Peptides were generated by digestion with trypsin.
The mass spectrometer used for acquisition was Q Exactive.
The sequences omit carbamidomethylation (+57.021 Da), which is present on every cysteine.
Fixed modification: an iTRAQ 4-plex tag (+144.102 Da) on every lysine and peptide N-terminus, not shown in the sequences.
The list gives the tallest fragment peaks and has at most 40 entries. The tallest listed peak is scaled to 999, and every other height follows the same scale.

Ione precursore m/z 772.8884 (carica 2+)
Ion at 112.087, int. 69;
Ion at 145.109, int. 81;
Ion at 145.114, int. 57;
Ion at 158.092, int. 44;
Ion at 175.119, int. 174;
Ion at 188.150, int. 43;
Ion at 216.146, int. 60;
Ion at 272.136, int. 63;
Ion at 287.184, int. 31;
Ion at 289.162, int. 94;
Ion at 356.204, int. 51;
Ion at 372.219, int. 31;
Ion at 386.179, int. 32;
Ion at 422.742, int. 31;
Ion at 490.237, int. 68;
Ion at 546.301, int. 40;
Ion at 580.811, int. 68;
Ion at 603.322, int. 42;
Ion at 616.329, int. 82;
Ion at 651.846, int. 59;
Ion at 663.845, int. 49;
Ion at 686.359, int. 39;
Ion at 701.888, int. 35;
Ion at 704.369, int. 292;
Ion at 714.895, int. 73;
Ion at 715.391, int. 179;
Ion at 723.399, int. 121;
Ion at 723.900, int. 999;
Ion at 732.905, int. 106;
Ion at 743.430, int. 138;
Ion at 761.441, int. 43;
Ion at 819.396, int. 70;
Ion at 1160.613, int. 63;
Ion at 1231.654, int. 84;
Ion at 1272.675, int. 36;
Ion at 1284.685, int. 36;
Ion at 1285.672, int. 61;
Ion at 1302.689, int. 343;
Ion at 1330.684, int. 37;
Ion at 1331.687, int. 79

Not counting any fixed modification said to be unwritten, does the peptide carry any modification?
Yes, it has phosphorylation on S3.

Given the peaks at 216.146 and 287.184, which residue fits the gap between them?
The gap is 71.038, which matches alanine (A), residue mass 71.037.

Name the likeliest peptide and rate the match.
- AAS(+79.97)KDTISNNR [99%]

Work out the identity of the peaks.
ion	m/z
y1+	175.12
y2+	289.16
y4+	490.24
y5+	603.32
y6+	704.37
y7+	819.40
y8++	546.30
b1+	216.15
b2+	287.18
y1-NH3+	158.09
y2-NH3+	272.14
y3-NH3+	386.18
y6-H2O+	686.36
y9-H3PO4+	1160.61
y9-H3PO4++	580.81
y10-H3PO4+	1231.65
y10-H3PO4++	616.33
b3-H3PO4+	356.20
b5-H3PO4+	743.43
b5-H3PO4++	372.22
b6-H3PO4++	422.74
b10-H3PO4+	1272.68
a1+	188.15
p-H3PO4++	723.90
imm. R-NH3	112.09
intact tag	145.11